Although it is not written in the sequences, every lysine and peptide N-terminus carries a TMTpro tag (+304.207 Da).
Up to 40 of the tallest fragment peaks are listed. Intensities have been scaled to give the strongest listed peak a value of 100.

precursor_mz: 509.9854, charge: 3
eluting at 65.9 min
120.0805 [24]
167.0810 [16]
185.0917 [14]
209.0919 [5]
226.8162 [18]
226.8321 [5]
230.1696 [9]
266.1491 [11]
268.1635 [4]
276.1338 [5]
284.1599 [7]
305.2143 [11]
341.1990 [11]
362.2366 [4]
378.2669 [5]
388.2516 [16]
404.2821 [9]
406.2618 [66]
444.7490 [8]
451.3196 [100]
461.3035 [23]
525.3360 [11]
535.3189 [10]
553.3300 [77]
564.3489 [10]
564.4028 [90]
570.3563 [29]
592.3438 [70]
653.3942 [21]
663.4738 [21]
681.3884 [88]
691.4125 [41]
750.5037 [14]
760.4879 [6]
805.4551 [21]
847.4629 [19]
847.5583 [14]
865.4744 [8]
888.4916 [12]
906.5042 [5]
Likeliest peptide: TFQPSVLK
Estimated confidence: 99%
Modified residues: only the fixed ones
Molecular formula: C59[13C]14H120N12[15N]4O18
Precursor mass error: +1.7 ppm
Intensity explained: 67%
Cleavages seen: 7 of 7
Residues the ladder does not order: none
Peak assignments: F immonium (120.0805), internal-PS-18 (167.0810), internal-PS (185.0917), internal-PSV-18 (266.1491), internal-FQ (276.1338), internal-PSV (284.1599), whole tag (305.2143), a1 (378.2669), b1 (406.2618), y1 (451.3196), a2 (525.3360), b2-18 (535.3189), b2 (553.3300), y2 (564.4028), a3 (653.3942), y3 (663.4738), b3 (681.3884), y4 (750.5037), b5-18 (847.4629), y5 (847.5583), b5 (865.4744)

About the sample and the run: Digestion was done with trypsin. Instrument: Orbitrap Fusion Lumos.